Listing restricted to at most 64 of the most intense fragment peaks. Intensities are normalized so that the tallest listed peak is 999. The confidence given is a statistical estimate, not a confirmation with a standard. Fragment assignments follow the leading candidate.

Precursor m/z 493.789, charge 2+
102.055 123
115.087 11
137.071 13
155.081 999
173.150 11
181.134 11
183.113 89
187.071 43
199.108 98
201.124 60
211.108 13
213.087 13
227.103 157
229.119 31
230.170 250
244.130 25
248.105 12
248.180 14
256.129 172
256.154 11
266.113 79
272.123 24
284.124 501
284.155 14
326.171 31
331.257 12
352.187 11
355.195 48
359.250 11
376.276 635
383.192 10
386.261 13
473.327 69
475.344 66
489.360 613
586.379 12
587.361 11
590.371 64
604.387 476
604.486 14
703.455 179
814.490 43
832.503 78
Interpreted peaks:
- 376.276: y1+ +K[TMT6plex]
- 489.360: y2+ +I
- 604.387: y3+ +D
- 703.455: y4+ +V
- 832.503: y5+ +E
- 155.081: b2+ +GP
- 284.124: b3+ +E
- 383.192: b4+ +V
- 359.250: y1-NH3+
- 586.379: y3-H2O+
- 587.361: y3-NH3+
- 814.490: y5-H2O+
- 137.071: b2-H2O+
- 266.113: b3-H2O+
- 256.129: a3+
- 355.195: a4+
- 199.108: internal-PE-CO
- 201.124: internal-EV-CO
- 211.108: internal-EV-H2O
- 227.103: internal-PE
- 229.119: internal-EV
- 326.171: internal-PEV
- 102.055: imm E
- 230.170: cleaved tag
Call: GPEVDIK[TMT6plex], 50%; else GPEVDLK[TMT6plex], 50%
The I/L forms fit the peaks equally well.
Observed mass: 985.563 Da

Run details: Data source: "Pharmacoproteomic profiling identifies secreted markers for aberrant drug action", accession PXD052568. The specimen is from Homo sapiens. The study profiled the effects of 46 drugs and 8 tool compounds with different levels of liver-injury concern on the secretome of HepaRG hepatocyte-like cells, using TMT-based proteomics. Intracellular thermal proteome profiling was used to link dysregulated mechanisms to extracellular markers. Recorded for this sample: strain: HepaRG. The protein sample was treated with trypsin for digestion.